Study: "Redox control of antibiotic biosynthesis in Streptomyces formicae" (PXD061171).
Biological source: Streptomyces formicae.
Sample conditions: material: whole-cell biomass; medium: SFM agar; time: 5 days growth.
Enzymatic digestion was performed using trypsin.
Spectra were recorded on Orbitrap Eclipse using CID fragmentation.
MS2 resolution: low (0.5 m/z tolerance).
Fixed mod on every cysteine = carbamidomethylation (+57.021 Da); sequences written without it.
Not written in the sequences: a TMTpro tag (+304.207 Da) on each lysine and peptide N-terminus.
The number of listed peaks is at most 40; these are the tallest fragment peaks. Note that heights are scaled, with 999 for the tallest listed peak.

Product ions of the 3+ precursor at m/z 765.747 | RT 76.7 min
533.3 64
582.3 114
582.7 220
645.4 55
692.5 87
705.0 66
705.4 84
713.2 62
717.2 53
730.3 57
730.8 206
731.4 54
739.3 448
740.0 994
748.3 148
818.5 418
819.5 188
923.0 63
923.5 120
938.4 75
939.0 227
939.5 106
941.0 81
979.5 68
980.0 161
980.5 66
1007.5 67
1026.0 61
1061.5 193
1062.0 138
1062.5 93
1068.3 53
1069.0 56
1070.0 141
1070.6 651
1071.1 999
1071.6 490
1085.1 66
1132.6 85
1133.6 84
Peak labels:
1007.5: y9
582.3: y10^2 +R
739.3: y14^2
938.4: y18^2
818.5: b5
1132.6: b9
923.0: b16^2
980.0: b17^2 +L
1061.5: b18^2 +Y
748.3: y7-NH3
692.5: b11-H2O^2
819.5: b5 isotope
Ranked matches:
1. DLIGDAAGDRLEASGVLYR (confidence 0.90)
Modifications: only the fixed ones | Molecular formula: C93[13C]7H164N26[15N]2O33 | Matched intensity: 27% | Backbone bonds with an ion: 7 of 18 | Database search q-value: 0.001 | From protein: Uncharacterized protein (KY5_6409c, A0A291QIS1) | Position in protein: 30-48 | Observed mass: 2294.219 Da | Order taken from the database: L2-D5, A6-D9, L11-V16